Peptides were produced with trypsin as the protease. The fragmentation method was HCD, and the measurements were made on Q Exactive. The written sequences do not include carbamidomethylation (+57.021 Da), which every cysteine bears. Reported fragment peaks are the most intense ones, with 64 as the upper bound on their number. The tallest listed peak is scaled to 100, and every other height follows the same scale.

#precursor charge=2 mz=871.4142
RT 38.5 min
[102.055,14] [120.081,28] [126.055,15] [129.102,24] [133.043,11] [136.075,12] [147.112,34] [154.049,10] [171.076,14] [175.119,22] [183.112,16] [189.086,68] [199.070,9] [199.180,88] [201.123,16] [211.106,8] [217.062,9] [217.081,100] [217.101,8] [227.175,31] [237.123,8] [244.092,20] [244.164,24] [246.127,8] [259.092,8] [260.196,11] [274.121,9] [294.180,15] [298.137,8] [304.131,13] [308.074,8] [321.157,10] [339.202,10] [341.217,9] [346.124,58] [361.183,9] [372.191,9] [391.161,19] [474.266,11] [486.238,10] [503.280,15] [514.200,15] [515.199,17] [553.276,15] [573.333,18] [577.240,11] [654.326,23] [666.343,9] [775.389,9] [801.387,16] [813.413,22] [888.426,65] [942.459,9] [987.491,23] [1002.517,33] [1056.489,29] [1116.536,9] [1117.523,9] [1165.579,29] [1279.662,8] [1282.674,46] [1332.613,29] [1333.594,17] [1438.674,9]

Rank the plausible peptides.
VGM(ox)CLYLNSDVLGER [confident, 99%]

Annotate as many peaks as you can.
102.055 [immonium E]; 129.102 [a2+]; 133.043 [immonium C(cam)]; 136.075 [immonium Y]; 175.119 [y1+]; 304.131 [b3+]; 361.183 [y3+]; 474.266 [y4+]; 573.333 [y5+]; 577.240 [b5+]; 775.389 [y7+]; 1002.517 [y9+]; 1165.579 [y10+]; 1438.674 [b13+]